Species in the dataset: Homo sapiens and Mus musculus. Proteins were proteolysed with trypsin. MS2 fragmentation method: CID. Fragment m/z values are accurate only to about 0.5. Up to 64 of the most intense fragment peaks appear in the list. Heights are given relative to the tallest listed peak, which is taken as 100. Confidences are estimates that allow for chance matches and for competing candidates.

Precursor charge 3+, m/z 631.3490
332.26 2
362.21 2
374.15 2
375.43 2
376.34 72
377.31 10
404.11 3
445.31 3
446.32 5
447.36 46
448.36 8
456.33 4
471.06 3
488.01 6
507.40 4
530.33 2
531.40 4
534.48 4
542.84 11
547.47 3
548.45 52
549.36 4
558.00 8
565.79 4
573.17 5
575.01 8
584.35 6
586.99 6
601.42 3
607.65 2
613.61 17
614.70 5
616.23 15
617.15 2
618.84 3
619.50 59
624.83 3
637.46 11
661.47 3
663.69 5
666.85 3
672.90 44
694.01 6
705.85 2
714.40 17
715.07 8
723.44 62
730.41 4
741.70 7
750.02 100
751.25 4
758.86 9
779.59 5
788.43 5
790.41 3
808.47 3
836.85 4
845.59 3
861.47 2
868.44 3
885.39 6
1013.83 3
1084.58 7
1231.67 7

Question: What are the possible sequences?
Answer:
#1 DSNGNLELAVAFLTAK(+229.16) (0.99)

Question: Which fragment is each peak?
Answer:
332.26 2 unassigned
362.21 2 unassigned
374.15 2 b(4)
375.43 2 unassigned
376.34 72 y(1)
377.31 10 y(1) iso1
404.11 3 unassigned
445.31 3 unassigned
446.32 5 unassigned
447.36 46 y(2)
448.36 8 y(2) iso1
456.33 4 unassigned
471.06 3 unassigned
488.01 6 unassigned
507.40 4 b(10)^2+
530.33 2 unassigned
531.40 4 y(3)-17
534.48 4 unassigned
542.84 11 b(11)^2+
547.47 3 unassigned
548.45 52 y(3)
549.36 4 y(3) iso1
558.00 8 unassigned
565.79 4 unassigned
573.17 5 unassigned
575.01 8 unassigned
584.35 6 unassigned
586.99 6 unassigned
601.42 3 b(6)
607.65 2 unassigned
613.61 17 unassigned
614.70 5 unassigned
616.23 15 b(12)^2+
617.15 2 unassigned
618.84 3 unassigned
619.50 59 unassigned
624.83 3 unassigned
637.46 11 y(10)-18^2+
661.47 3 y(4)
663.69 5 unassigned
666.85 3 unassigned
672.90 44 b(13)^2+
694.01 6 unassigned
705.85 2 unassigned
714.40 17 b(14)-18^2+
715.07 8 unassigned
723.44 62 b(14)^2+
730.41 4 b(7)
741.70 7 unassigned
750.02 100 b(15)-18^2+
751.25 4 unassigned
758.86 9 b(15)^2+
779.59 5 unassigned
788.43 5 y(13)^2+
790.41 3 unassigned
808.47 3 y(5)
836.85 4 unassigned
845.59 3 y(14)^2+
861.47 2 unassigned
868.44 3 unassigned
885.39 6 unassigned
1013.83 3 unassigned
1084.58 7 b(11)
1231.67 7 b(12)